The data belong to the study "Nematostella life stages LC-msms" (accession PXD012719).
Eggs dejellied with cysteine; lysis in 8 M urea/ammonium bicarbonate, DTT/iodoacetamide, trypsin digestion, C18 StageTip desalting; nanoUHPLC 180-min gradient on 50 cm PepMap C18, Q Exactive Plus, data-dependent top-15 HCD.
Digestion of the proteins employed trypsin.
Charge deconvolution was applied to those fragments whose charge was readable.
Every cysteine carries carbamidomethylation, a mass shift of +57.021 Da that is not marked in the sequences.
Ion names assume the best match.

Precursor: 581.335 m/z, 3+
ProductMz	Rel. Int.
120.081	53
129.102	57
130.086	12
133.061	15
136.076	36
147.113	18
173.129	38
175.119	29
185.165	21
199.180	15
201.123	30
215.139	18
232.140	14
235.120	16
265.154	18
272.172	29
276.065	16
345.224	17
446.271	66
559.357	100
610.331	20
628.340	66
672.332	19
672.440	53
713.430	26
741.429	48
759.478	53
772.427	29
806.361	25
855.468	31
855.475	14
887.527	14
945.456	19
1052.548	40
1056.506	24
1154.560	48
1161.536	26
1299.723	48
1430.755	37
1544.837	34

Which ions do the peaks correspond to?
559.357 [y(5)]; 446.271 [y(4)]; 628.340 [b(6)]; 759.478 [y(7)]; 672.440 [y(6)]; 741.429 [b(7)]; 1052.548 [b(10)-H2O]; 173.129 [internal-SL-CO]; 855.468 [b(8)]; 201.123 [internal-SL]; 175.119 [y(1)]; 713.430 [a(7)]; 610.331 [b(6)-H2O]; 215.139 [internal-TI]; 345.224 [y(3)]; 887.527 [y(8)]; 232.140 [y(2)]

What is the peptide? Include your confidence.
{"LREAGTINQSLLTLGR": 0.99}